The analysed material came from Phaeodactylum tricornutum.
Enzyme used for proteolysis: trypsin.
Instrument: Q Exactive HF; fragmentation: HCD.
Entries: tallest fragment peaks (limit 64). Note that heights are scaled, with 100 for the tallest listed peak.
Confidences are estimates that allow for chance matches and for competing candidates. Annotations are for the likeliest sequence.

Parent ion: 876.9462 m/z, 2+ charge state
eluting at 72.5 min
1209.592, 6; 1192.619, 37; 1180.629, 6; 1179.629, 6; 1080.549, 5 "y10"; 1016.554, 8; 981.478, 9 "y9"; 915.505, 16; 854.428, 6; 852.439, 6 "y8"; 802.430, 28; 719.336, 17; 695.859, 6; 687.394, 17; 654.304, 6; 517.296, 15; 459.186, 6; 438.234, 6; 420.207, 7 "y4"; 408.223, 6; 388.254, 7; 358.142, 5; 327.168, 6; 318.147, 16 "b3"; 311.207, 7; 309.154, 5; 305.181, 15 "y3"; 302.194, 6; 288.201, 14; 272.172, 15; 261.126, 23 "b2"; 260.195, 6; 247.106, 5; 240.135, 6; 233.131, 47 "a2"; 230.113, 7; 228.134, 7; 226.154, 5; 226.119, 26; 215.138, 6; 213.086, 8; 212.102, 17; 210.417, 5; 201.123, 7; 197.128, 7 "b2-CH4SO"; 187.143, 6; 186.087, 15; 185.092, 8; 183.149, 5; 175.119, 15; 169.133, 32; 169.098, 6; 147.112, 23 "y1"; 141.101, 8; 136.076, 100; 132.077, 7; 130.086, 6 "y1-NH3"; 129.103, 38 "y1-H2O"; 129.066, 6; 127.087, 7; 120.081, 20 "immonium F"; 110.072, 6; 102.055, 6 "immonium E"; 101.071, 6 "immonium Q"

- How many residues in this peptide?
  Its length is 16 residues.

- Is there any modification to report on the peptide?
  Yes. To report: oxidation on M1.

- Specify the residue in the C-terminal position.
  Lysine, written K.

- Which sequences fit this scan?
  M(+15.99)IGQVQVEATFLDGTK (99%)

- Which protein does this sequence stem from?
  urease (PHATRDRAFT_29702, B7G7W5), residues 120 to 135.

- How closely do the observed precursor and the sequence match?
  Computed m/z 876.9455, giving +0.8 ppm error.

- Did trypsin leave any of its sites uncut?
  None present.